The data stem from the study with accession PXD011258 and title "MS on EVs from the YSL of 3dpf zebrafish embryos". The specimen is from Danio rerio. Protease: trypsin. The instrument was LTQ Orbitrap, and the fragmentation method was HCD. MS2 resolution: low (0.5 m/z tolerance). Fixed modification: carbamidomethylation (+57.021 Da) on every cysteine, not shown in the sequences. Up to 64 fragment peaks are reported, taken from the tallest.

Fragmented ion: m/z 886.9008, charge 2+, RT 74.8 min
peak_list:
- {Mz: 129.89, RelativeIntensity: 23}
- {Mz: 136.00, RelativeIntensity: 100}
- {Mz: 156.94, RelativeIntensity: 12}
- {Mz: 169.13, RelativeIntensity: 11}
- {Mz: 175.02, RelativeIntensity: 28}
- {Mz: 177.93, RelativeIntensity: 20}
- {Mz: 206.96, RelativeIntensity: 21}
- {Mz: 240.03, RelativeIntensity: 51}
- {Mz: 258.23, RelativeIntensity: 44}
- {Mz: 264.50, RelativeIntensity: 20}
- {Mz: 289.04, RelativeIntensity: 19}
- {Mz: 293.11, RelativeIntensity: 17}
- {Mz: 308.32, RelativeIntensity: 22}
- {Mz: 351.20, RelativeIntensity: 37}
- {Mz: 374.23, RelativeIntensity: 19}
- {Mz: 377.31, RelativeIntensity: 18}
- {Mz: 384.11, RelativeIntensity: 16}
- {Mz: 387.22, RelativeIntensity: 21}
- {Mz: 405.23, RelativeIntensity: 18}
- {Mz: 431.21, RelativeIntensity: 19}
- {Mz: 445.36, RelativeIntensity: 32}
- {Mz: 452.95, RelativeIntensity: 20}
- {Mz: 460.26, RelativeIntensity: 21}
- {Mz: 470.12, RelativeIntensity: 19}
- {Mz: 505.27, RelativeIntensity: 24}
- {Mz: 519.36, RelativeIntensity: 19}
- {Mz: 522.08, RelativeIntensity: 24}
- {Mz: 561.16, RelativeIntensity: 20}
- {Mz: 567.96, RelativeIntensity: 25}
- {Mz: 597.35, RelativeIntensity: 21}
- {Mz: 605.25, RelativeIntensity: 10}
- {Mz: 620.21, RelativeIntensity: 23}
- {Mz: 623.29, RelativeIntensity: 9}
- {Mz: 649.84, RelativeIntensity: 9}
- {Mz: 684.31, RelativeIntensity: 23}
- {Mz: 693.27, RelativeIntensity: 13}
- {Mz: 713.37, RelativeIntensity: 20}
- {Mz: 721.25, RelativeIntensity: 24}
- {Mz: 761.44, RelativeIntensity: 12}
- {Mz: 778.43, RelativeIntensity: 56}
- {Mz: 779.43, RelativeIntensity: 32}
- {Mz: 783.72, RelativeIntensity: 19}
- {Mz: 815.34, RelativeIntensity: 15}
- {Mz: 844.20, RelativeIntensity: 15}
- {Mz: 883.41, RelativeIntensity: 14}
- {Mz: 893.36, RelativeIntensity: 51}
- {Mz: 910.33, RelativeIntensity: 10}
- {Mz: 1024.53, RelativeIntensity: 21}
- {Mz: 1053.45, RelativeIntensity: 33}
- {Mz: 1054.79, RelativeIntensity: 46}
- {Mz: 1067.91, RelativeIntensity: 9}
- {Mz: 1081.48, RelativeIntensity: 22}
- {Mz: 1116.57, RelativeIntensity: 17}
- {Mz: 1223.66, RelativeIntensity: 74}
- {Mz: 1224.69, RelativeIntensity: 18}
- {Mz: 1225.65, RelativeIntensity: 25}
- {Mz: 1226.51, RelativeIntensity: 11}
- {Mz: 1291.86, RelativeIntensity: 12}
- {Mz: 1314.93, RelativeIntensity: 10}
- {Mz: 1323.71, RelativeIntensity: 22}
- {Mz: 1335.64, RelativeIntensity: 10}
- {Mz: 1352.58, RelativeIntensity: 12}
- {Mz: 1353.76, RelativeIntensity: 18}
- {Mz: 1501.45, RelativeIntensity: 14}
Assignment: GSLYEGLCDSATNVMR
Probability correct: 99%
Chemical formula: C72H117N21O27S2
Calculated mass: 1771.7869 Da
Precursor error: +0.1 ppm
Protein: Laminin subunit beta-1b precursor (lamb1b, F1REL9)
Stretches of unproven order: G1-L3, G6-L7, S10-A11, V14-M15
Explained peaks:
136.00: immonium Y
1223.66: y11
778.43: y7
240.03: b3-H2O
893.36: y8
258.23: b3
1053.45: y9
779.43: y7 M+1
175.02: y1
620.21: y5
387.22: y3-H2O
519.36: y4
289.04: y2-NH3
405.23: y3
1224.69: y11 M+1
761.44: y7-NH3
1352.58: y12
1335.64: y12-NH3